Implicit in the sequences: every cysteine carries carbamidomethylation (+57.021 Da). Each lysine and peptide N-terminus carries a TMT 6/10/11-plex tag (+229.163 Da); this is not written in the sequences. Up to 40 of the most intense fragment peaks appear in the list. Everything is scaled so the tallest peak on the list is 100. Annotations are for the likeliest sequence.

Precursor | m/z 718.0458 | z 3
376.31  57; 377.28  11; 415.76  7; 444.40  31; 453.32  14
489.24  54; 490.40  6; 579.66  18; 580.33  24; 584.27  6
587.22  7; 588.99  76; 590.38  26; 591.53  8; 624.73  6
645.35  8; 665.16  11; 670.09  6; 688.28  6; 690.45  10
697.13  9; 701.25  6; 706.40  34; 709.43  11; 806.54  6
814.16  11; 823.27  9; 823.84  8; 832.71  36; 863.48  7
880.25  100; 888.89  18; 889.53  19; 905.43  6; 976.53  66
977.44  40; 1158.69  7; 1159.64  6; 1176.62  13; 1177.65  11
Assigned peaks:
y1 376.31
y1 isotope 377.28
b8++ 453.32
y2 or b9++ 489.24
y9++ 588.99
y3 590.38
y3 isotope 591.53
b12++ 645.35
b5 690.45
y5 806.54
b16++ 832.71
y6 863.48
b17-H2O++ 880.25
b17++ 888.89
b8 905.43
b9 976.53
b9 isotope 977.44
y9-H2O 1158.69
y9 1176.62
y9 isotope 1177.65
Suggested sequence: AGGFQGTGAPESGSETLK
ID confidence: very likely
Mods: only the fixed ones
Elemental formula: C87[13C]8H152N22[15N]2O32
Mass error: -2.7 ppm
From protein: Sal-like protein 4 (Sall4, Q8BX22)
Residues: 540-557
Protein's organism: Mus musculus
Stretches of unproven order: A1-Q5, G6-G8, P10-S12, S14-E15

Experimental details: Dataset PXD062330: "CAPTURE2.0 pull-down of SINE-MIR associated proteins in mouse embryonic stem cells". Organism of origin: Mus musculus. CAPTURE2.0 biotin pull-down eluates digested on S-Trap micro columns, TMTsixplex labelled and pooled; nanoLC on ACQUITY BEH C18 column coupled to Orbitrap Eclipse Tribrid, LC-MS/MS. The sample: strain: embryonic stem cells; material: cells; extract: CAPTURE2.0 biotin pull-down (biotinylated dCas9 with MIR-targeting sgRNAs). Protease used: trypsin. Acquisition: CID on Orbitrap Eclipse. MS2 resolution: low (0.5 m/z tolerance).